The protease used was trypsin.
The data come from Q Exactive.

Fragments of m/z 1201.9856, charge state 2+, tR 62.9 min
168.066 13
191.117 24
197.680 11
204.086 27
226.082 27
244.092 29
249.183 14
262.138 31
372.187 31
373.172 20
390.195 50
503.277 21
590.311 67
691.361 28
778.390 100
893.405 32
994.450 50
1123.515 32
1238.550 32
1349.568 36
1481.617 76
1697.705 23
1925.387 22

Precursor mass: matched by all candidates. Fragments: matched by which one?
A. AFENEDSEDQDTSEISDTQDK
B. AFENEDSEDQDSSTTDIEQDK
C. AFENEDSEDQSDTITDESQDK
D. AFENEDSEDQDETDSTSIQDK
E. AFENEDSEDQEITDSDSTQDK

D. Matched fragment ions of the b and y series: 6 for A, 6 for B, 5 for C, 12 for D and 5 for E.

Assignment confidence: confident
Ions assigned: 262.138 is y_2 +DK | 390.195 is y_3 +Q | 503.277 is y_4 +I | 590.311 is y_5 +S | 691.361 is y_6 +T | 778.390 is y_7 +S | 893.405 is y_8 +D | 994.450 is y_9 +T | 1123.515 is y_10 +E | 1238.550 is y_11 +D | 1481.617 is y_13 +DQ | 1697.705 is y_15 +SE | 372.187 is y_3-H2O | 373.172 is y_3-NH3 | 1349.568 is y_12-NH3 | 191.117 is a_2 | 226.082 is int EN-H2O | 244.092 is int EN